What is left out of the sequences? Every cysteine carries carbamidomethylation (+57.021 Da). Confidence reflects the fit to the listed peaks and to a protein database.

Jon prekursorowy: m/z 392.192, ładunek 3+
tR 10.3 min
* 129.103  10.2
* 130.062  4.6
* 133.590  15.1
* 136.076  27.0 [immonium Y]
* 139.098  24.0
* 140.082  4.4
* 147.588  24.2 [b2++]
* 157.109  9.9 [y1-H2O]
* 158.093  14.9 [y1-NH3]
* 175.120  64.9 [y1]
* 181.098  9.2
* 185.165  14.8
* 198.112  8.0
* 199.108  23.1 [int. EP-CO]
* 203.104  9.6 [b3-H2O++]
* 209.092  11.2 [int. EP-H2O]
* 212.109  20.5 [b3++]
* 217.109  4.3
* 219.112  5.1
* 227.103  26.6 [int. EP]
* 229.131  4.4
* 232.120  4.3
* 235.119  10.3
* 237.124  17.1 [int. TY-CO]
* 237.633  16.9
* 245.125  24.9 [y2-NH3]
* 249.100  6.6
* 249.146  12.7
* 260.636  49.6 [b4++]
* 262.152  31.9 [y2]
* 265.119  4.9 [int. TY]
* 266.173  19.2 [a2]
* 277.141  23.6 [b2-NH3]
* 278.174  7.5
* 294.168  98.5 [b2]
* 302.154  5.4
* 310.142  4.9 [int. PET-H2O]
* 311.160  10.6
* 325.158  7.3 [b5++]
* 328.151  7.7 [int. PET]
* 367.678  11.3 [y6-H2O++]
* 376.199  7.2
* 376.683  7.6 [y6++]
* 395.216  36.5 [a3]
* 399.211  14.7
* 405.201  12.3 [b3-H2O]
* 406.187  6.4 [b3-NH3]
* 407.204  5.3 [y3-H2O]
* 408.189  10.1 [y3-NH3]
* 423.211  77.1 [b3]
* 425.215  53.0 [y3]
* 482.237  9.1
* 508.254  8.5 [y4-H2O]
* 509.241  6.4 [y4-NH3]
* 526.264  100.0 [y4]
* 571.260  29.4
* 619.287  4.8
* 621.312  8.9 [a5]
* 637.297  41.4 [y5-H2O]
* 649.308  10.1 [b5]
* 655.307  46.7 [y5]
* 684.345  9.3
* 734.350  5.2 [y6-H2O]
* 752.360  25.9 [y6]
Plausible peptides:
1. RHEPETYSR (0.99)
Modified residues: none; Molecular formula: C49H75N17O17; Bonds covered: 7 of 8; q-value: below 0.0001; Source protein: Xylulose kinase (xylB, Q2RGW8); Location: 143-151

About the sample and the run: organism=Moorella thermoacetica ATCC 39073. The digestion used trypsin. MS instrument: Orbitrap Fusion Lumos | fragmentation: HCD.